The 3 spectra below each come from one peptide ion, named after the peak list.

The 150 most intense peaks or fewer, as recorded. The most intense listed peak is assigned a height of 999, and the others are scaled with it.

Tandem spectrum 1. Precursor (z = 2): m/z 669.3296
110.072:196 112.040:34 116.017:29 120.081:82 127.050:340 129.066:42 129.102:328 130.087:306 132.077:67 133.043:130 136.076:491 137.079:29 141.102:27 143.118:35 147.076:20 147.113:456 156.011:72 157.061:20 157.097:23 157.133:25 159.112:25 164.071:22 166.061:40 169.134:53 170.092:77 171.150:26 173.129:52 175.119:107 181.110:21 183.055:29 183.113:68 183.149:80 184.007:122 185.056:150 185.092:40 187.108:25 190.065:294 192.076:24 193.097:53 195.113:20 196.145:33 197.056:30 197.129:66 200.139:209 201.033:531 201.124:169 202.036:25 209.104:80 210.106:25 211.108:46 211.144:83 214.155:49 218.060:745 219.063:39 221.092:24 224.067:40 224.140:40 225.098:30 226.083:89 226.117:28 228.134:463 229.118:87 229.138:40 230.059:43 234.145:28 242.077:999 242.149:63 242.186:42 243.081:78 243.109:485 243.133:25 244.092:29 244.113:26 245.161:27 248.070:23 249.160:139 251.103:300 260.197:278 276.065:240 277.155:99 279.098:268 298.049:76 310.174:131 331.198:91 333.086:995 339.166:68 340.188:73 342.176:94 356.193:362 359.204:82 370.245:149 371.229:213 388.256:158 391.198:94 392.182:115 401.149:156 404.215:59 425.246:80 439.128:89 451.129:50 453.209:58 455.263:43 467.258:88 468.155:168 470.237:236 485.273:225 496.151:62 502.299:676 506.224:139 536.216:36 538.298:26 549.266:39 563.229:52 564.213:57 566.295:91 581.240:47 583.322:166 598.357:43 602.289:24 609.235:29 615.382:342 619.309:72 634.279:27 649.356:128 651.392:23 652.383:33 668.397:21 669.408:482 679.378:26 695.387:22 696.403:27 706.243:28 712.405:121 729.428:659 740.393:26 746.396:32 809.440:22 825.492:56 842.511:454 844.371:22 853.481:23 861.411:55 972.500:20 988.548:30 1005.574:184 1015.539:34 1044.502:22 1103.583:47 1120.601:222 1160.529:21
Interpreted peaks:
333.086: b3
218.060: b2
502.299: y4
729.428: y6
136.076: immonium Y
243.109: internal-NQ
228.134: internal-LN
147.113: y1
842.511: y7
356.193: internal-INQ
615.382: y5
129.102: y1-18
130.087: y1-17
251.103: internal-DY-28
190.065: a2
260.197: y2
279.098: internal-DY
276.065: internal-C(cam)D
470.237: internal-NINQ
485.273: y4-17
1120.601: y9
371.229: y3-17
200.139: internal-LN-28
1005.574: y8
468.155: a4
388.256: y3
370.245: y3-18
506.224: internal-DYLN
249.160: internal-YL-28
133.043: immonium C(cam)
712.405: y6-17
392.182: internal-DYL
277.155: internal-YL
342.176: internal-NIN
391.198: internal-YLN
439.128: internal-C(cam)DY
242.149: internal-QI
496.151: b4
214.155: internal-QI-28
1103.583: y9-17
581.240: a5
598.357: y5-17
455.263: internal-LNIN
242.186: y2-18
229.138: internal-LN 13C
219.063: b2 13C
988.548: y8-17
137.079: immonium Y 13C
609.235: b5
244.113: internal-NQ 13C
248.070: internal-C(cam)D-28
Plausible peptides:
* GC(cam)DYLNINQIK (0.99)
Mass error: +0.1 ppm; Neutral mass: 1336.645 Da

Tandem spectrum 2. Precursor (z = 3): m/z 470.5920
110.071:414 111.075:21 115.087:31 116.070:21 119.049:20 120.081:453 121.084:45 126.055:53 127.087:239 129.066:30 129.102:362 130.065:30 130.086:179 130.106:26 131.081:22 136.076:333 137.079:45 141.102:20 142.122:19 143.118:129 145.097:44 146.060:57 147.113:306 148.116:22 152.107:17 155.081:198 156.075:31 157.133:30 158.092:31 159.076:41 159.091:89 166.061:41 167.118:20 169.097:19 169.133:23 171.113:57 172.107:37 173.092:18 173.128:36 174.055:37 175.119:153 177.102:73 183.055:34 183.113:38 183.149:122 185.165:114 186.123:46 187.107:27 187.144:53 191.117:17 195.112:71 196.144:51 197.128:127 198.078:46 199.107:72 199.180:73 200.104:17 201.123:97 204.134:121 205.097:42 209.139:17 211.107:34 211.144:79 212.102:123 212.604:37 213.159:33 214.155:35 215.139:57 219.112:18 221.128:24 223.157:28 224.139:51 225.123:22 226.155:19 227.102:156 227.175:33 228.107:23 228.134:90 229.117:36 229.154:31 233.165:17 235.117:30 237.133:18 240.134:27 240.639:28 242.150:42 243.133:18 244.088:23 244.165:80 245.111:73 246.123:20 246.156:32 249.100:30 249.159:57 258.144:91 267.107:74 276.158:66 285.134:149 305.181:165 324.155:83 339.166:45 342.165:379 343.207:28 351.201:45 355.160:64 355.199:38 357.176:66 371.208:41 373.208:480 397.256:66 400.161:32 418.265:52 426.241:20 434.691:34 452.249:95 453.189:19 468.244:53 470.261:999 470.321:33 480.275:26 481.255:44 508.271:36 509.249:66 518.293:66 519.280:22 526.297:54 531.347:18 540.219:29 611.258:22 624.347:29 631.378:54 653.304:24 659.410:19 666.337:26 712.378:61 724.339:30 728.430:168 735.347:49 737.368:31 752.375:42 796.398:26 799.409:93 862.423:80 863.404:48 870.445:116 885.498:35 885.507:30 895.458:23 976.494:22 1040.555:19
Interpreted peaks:
110.071: immonium H
129.102: y1-18
147.113: y1
127.087: a2
155.081: b2
130.086: y1-17
870.445: y7
799.409: y6
159.091: immonium W
397.256: y3
712.378: y5
526.297: y4
351.201: b4-18
242.150: internal-GIA
540.219: internal-SWEH
130.106: y1-18 13C
148.116: y1 13C
111.075: immonium H 13C
1040.555: y9
453.189: internal-WEH
Plausible peptides:
* GPLTGIASWEHIK via the M+1 peak (0.99)
Neutral mass: 1408.754 Da (M+1 peak)

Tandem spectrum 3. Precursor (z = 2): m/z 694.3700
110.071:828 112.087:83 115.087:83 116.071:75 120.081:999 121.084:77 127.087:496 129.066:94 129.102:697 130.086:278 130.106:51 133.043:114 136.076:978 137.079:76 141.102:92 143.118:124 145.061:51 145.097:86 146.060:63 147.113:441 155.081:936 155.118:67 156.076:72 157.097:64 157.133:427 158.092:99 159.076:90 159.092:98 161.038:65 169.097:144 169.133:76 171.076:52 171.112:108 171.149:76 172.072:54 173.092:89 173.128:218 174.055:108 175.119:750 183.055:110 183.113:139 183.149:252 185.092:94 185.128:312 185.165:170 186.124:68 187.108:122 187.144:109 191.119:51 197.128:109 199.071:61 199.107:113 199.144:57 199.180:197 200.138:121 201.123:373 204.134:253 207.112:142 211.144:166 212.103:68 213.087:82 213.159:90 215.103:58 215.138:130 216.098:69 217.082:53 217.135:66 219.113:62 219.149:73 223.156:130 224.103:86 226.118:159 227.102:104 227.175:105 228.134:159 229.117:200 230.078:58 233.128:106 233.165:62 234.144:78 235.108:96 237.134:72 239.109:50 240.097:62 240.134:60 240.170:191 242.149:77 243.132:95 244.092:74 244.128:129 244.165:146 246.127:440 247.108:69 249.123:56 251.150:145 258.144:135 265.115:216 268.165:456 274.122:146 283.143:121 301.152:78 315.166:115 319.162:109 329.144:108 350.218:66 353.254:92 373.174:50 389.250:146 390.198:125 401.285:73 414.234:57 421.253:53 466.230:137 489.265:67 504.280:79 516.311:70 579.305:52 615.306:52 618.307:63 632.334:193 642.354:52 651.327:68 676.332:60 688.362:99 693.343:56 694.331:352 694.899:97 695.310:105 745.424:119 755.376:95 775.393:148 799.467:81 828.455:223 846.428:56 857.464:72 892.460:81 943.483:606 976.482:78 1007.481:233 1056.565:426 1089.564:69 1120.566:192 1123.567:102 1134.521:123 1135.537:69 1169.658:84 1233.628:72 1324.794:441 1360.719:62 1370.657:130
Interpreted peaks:
155.081: b2
175.119: y1
943.483: y8-64
127.087: a2
268.165: b3
1056.565: y9-64
1007.481: y8
828.455: y7-64
632.334: y5
1120.566: y9
240.170: a3
389.250: y3
745.424: y6
158.092: y1-17
1169.658: y10-64
112.087: immonium R-17
892.460: y7
504.280: y4
615.306: y5-17
Plausible peptides:
* GPIIDM(ox)IQDITR (0.90)
Mass error: +5.6 ppm; Neutral mass: 1386.725 Da

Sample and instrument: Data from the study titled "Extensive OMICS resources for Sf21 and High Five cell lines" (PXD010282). Species in the dataset: Spodoptera frugiperda and Trichoplusia ni. The protease used was trypsin. Multiply charged fragments may be listed at their singly charged m/z, since the data were charge-deconvoluted.